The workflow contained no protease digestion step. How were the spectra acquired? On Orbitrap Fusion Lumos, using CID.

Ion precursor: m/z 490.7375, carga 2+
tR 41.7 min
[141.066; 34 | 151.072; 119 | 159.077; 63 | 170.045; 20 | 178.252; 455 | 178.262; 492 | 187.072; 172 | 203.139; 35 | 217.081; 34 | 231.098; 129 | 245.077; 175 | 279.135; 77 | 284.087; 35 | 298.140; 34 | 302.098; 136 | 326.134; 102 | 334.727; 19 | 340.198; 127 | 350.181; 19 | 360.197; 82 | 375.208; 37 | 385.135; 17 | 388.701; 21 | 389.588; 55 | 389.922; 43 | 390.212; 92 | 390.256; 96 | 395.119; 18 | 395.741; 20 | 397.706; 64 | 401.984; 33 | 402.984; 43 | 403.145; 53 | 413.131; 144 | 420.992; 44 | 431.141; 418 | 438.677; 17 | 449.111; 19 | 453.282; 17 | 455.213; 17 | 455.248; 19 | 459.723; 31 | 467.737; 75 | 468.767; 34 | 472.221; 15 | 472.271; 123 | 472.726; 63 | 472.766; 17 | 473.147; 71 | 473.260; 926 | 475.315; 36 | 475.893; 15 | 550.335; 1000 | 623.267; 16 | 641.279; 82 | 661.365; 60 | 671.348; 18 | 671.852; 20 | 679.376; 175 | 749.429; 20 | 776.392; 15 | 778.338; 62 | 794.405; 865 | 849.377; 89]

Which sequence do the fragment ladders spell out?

Neutral precursor mass: 979.460 Da, from m/z 490.7375 at charge 2+.

y ladder, read from the C-terminal end, beginning with water plus a proton (19.018):
y2 203.139: +184.121 = a gap that may be A + L/I (this step gives no order)
y3 340.198: +137.059 = H
y4 453.282: +113.084 = L/I
y5 550.335: +97.053 = P
y6 679.376: +129.041 = E
y7 794.405: +115.029 = D
Last y ion to whole peptide (MH+): 186.06 = a gap that may be W, or A + D, or E + G (this step gives no order)

Beginning at a proton (1.007), read the b ions from the N-terminus:
b ion 187.072: +186.065 = a gap that may be W, or A + D, or E + G (this step gives no order)
b ion 302.098: +115.026 = D
b ion 431.141: +129.043 = E
b ion 641.279: +210.138 = a gap that may be L/I + P (this step gives no order)
b ion 778.338: +137.059 = H
b ion 849.377: +71.039 = A
MH+ less water exceeds the last b ion by 113.08, corresponding to L/I

From these steps alone: (186.065 Da)DEPLHAL. L is written for L/I.

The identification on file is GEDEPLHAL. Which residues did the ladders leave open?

Gap 186.065 -> GE (186.064)
Whole peptide: calculated 979.461 Da, measured 979.460.

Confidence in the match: 99%
Marked peaks: 159.077 is a2, 187.072 is b2, 203.139 is y2, 217.081 is int(ED-28), 245.077 is int(ED), 284.087 is b3-18, 302.098 is b3, 340.198 is y3, 388.701 is y7-18^2+, 397.706 is y7^2+, 403.145 is a4, 413.131 is b4-18, 431.141 is b4, 453.282 is y4, 455.213 is int(DEPL), 550.335 is y5, 623.267 is b6-18, 641.279 is b6, 661.365 is y6-18, 679.376 is y6, 776.392 is y7-18, 778.338 is b7, 794.405 is y7, 849.377 is b8